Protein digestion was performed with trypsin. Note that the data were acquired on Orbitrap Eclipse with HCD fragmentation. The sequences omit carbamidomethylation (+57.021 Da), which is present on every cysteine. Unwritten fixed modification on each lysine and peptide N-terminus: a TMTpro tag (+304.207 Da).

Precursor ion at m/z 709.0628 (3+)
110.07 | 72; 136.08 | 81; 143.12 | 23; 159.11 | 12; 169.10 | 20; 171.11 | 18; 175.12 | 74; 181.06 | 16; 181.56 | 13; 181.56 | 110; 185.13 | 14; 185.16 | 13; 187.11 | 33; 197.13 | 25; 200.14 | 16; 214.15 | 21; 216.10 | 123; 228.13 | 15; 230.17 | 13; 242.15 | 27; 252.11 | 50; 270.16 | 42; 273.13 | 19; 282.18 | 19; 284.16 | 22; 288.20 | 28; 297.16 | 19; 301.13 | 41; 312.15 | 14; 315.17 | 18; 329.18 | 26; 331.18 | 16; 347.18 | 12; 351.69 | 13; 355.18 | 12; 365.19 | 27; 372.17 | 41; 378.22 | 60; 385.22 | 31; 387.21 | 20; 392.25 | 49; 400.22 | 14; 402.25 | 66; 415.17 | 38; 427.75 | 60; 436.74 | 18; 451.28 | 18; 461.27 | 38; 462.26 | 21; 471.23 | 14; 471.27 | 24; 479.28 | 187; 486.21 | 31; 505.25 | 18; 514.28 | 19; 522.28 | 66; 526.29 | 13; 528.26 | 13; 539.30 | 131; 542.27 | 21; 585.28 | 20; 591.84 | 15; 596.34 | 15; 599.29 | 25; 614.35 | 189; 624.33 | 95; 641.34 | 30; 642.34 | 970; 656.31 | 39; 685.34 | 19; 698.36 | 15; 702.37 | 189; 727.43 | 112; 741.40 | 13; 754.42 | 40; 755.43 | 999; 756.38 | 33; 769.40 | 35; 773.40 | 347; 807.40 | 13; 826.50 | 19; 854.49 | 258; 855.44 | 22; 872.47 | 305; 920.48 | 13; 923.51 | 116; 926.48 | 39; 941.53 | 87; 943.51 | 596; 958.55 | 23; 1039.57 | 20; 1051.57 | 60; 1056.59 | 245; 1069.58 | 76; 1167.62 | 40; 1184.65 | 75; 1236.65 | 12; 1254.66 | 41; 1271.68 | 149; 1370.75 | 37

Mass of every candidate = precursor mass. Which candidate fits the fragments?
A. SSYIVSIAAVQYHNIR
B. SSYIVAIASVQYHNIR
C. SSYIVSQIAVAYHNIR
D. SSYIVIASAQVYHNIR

C (SSYIVSQIAVAYHNIR). Compare the matched b and y ions: 16 for A, 14 for B, 23 for C and 14 for D.

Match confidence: 99%
Fragment ions:
| m/z | ion |
|---|---|
| 175.12 | y1+ |
| 288.20 | y2+ |
| 402.25 | y3+ |
| 539.30 | y4+ |
| 270.16 | y4++ |
| 702.37 | y5+ |
| 351.69 | y5++ |
| 773.40 | y6+ |
| 387.21 | y6++ |
| 872.47 | y7+ |
| 436.74 | y7++ |
| 943.51 | y8+ |
| 1056.59 | y9+ |
| 1184.65 | y10+ |
| 1271.68 | y11+ |
| 1370.75 | y12+ |
| 392.25 | b1+ |
| 479.28 | b2+ |
| 642.34 | b3+ |
| 755.43 | b4+ |
| 854.49 | b5+ |
| 941.53 | b6+ |
| 1069.58 | b7+ |
| 385.22 | y3-NH3+ |
| 522.28 | y4-NH3+ |
| 685.34 | y5-NH3+ |
| 756.38 | y6-NH3+ |
| 855.44 | y7-NH3+ |
| 926.48 | y8-NH3+ |
| 1039.57 | y9-NH3+ |
| 1167.62 | y10-NH3+ |
| 1254.66 | y11-NH3+ |
| 461.27 | b2-H2O+ |
| 624.33 | b3-H2O+ |
| 923.51 | b6-H2O+ |
| 1051.57 | b7-H2O+ |
| 451.28 | a2+ |
| 614.35 | a3+ |
| 727.43 | a4+ |
| 826.50 | a5+ |
| 143.12 | int(AV-CO) |
| 159.11 | int(VS-CO) |
| 169.10 | int(VS-H2O) |
| 171.11 | int(AV) |
| 185.13 | int(IA) |
| 187.11 | int(VS) |
| 200.14 | int(NI-CO) |
| 214.15 | int(QI-CO) |
| 216.10 | int(SQ) |
| 228.13 | int(NI) |
| 242.15 | int(QI) |
| 252.11 | int(HN) |
| 273.13 | int(YH-CO) |
| 297.16 | int(VSQ-H2O) |
| 301.13 | int(YH) |
| 315.17 | int(VSQ) |
| 329.18 | int(SQI) |
| 365.19 | int(HNI) |
| 372.17 | int(AYH) |
| 400.22 | int(SQIA) |
| 415.17 | int(YHN) |
| 471.23 | int(VAYH) |
| 486.21 | int(AYHN) |
| 528.26 | int(YHNI) |
| 110.07 | imm. H |
| 136.08 | imm. Y |